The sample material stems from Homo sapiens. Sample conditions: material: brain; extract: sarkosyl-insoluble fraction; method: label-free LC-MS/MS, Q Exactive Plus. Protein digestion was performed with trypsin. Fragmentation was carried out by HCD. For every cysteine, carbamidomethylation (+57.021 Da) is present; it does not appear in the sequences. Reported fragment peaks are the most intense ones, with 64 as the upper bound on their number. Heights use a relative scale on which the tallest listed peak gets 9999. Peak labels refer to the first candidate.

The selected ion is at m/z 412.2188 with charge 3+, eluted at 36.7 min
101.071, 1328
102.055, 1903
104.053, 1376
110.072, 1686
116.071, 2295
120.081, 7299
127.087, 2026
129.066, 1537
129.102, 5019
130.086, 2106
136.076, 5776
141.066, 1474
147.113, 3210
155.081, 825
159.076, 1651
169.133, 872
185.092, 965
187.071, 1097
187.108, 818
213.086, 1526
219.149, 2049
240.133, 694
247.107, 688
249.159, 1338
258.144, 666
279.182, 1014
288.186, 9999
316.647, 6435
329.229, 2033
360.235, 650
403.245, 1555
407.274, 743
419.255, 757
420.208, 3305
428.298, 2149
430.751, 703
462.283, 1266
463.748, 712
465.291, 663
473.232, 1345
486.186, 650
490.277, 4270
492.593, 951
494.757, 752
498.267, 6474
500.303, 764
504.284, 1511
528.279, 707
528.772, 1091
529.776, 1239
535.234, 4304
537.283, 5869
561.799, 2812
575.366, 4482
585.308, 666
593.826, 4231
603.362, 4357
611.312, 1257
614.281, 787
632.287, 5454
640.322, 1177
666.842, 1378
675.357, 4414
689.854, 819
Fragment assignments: y1 (147.113), y4 (420.208), y5 (535.234), y6 (632.287), y6++ (316.647), y9++ (494.757), b3 (403.245), b4 (490.277), b5 (603.362), y1-H2O (129.102), y1-NH3 (130.086), y2-H2O (258.144), y6-H2O (614.281), a2 (219.149), a4 (462.283), a5 (575.366), internal-PDGSE (486.186), Imm-E (102.055), Imm-F (120.081)
Candidates:
1) FVRSIPDGSEK	99%
Molecular formula: C54H87N15O18; Calculated monoisotopic mass: 1233.6354 Da; Precursor mass error: -0.6 ppm; Share of listed intensity explained: 42%; Source protein: Hexokinase-1 (HK1, P19367); Position in protein: 67-77; Protein's organism: Homo sapiens; Residues the ladder does not order: F1-V2, G8-E10